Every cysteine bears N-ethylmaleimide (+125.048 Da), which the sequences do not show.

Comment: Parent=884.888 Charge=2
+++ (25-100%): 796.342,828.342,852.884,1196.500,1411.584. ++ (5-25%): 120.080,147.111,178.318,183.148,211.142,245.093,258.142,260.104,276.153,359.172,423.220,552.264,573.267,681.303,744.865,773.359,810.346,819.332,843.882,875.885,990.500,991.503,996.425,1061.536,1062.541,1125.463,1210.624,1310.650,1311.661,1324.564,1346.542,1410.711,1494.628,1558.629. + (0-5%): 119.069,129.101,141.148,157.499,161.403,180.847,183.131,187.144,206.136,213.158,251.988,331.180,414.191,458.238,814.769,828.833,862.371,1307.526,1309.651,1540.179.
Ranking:
#1 LPM[Oxidation]SQAEWEEEFEK - 99%
Formula: C78H113N17O28S | Intensity explained: 70% | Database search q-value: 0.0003 | Stretches of unproven order: none
Matched peaks: 828.342 = y13²⁺ | 852.884 = precursor-CH4SO²⁺ | 1196.500 = y9 | 1411.584 = y11 | 796.342 = y13-CH4SO²⁺ | 1125.463 = y8 | 996.425 = y7 | 875.885 = precursor-H2O²⁺ | 1558.629 = y12 | 1494.628 = y12-CH4SO | 423.220 = y3 | 810.346 = y6 | 1324.564 = y10 | 276.153 = y2 | 552.264 = y4 | 245.093 = int. PM[Oxidation] | 211.142 = b2 | 147.111 = y1 | 183.148 = a2 | 681.303 = y5 | 1346.542 = b11 | 120.080 = imm F | 819.332 = y13-H2O²⁺ | 258.142 = y2-H2O | 573.267 = b5 | 1307.526 = y10-NH3 | 129.101 = y1-H2O

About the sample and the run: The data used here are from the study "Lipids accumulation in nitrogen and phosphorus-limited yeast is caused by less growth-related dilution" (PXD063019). Species listed for the study: Yarrowia lipolytica and Rhodotorula toruloides. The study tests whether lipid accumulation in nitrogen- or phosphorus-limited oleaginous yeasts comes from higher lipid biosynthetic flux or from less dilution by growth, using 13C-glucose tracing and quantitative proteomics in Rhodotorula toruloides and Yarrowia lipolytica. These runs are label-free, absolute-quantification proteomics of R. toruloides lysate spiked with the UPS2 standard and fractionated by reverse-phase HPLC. Conditions of this sample: strain: IFO0880; material: cells; method: label-free data-dependent acquisition, Orbitrap Fusion Lumos. Protease used: trypsin. Fragmentation was done with HCD.